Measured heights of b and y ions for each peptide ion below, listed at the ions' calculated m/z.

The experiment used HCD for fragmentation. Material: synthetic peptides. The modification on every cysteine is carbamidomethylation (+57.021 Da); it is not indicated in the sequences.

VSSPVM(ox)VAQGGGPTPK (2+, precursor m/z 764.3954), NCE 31
147.113: 2 y1, 187.108: 3 b2,
244.166: 32 y2, 345.213: 1 y3,
371.193: 6 b4, 442.266: 6 y4,
470.261: 3 b5, 499.287: 7 y5,
529.769: 9 y11(2+), 556.309: 8 y6,
579.303: 6 y12(2+), 613.330: 36 y7,
617.296: 6 b6, 627.829: 100 y13(2+),
671.345: 40 y14(2+), 714.861: 2 y15(2+),
716.365: 2 b7, 741.389: 26 y8,
787.402: 2 b8, 812.426: 81 y9,
911.495: 46 y10, 1058.530: 47 y11,
1157.598: 10 y12, 1254.651: 11 y13,
1341.683: 2 y14

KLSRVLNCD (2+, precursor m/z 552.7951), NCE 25
134.045: 6 y1, 242.186: 18 b2,
294.075: 77 y2, 329.218: 2 b3,
349.240: 2 b6(2+), 406.261: 11 b7(2+),
408.118: 46 y3, 485.319: 9 b4,
486.276: 100 b8(2+), 488.748: 5 y8(2+),
521.202: 9 y4, 584.388: 13 b5,
620.271: 5 y5, 697.472: 45 b6,
776.372: 5 y6, 811.515: 40 b7,
863.404: 76 y7, 976.488: 70 y8

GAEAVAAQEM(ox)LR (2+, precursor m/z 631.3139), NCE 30
129.066: 22 b2, 175.119: 15 y1,
258.108: 36 b3, 288.203: 4 y2,
329.146: 64 b4, 428.214: 16 b5,
435.238: 7 y3, 499.251: 8 b6,
564.281: 11 y4, 570.288: 4 b7,
692.340: 25 y5, 763.377: 58 y6,
834.414: 100 y7, 933.482: 32 y8,
1004.519: 16 y9

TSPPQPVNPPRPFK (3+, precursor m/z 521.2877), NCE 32
147.113: 12 y1, 189.087: 29 b2,
371.224: 31 y6(2+), 391.234: 5 y3,
428.245: 10 y7(2+), 511.251: 2 b5,
526.306: 74 y9(2+), 590.335: 7 y10(2+),
638.862: 36 y11(2+), 644.388: 26 y5,
687.388: 100 y12(2+), 741.441: 57 y6,
855.484: 29 y7, 954.552: 2 y8,
1051.605: 50 y9

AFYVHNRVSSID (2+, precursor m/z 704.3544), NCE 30
219.113: 33 b2, 247.129: 11 y2,
382.176: 50 b3, 444.727: 11 b7(2+),
464.236: 44 y8(2+), 494.262: 6 b8(2+),
513.770: 17 y9(2+), 537.778: 22 b9(2+),
581.294: 50 b10(2+), 595.302: 39 y10(2+),
618.303: 11 b5, 637.836: 17 b11(2+),
676.362: 17 y6, 790.405: 44 y7,
927.464: 100 y8, 987.516: 6 b8,
1026.533: 39 y9, 1189.596: 28 y10

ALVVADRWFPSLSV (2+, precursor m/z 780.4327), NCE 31
118.086: 4 y1, 185.128: 38 b2,
205.118: 35 y2, 284.197: 23 b3,
383.265: 5 b4, 502.287: 53 y5,
649.356: 8 y6, 725.430: 14 b7,
911.510: 14 b8, 1058.578: 100 b9,
1106.563: 10 y9, 1177.600: 22 y10,
1242.663: 17 b11, 1276.668: 24 y11,
1355.747: 14 b12